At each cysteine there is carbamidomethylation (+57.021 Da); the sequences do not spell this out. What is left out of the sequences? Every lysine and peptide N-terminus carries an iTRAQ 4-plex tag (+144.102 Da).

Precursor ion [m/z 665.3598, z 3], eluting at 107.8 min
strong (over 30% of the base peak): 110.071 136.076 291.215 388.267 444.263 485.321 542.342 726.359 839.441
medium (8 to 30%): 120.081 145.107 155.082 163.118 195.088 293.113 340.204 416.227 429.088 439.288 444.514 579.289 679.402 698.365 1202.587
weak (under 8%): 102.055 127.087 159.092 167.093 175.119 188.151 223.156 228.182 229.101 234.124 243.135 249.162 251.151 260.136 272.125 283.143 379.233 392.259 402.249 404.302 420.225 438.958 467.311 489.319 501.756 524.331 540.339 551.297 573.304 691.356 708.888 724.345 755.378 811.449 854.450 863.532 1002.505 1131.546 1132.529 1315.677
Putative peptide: DGVYFLYEALHGPPK (prob. 99%)
Molecular formula: C90[13C]6H140N20[15N]2O24
Theoretical neutral mass: 1993.0553 Da
Error: +1.1 ppm
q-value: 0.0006
Protein: Adenylosuccinate synthetase isozyme 2 (ADSS2, P30520)
Protein's organism: Homo sapiens
Observed mass: 1993.058 Da
Stretches of unproven order: G2-V3
Peak identities: 102.055 immonium E; 110.071 immonium H; 120.081 immonium F; 127.087 internal GP-CO; 136.076 immonium Y; 145.107 tag ion; 155.082 internal GP; 167.093 internal HG-CO; 195.088 internal HG; 223.156 internal LH-CO; 251.151 internal LH; 260.136 b1; 291.215 y1; 293.113 internal YE; 340.204 y5²⁺; 388.267 y2; 416.227 b3; 467.311 y3-H2O; 485.321 y3; 524.331 y4-H2O; 542.342 y4; 551.297 a4; 579.289 b4; 679.402 y5; 698.365 a5; 726.359 b5; 755.378 b12²⁺; 811.449 a6; 839.441 b6; 1002.505 b7; 1131.546 b8; 1202.587 b9; 1315.677 b10

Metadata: In terms of species, the sample is from Homo sapiens. Sample conditions: strain: HCT116; material: cells; health: colorectal cancer; itraq mix: metastatic clone (116, 117) vs non-metastatic parent clone (114, 115). The proteins were cleaved with trypsin. Spectra from LTQ Orbitrap Velos.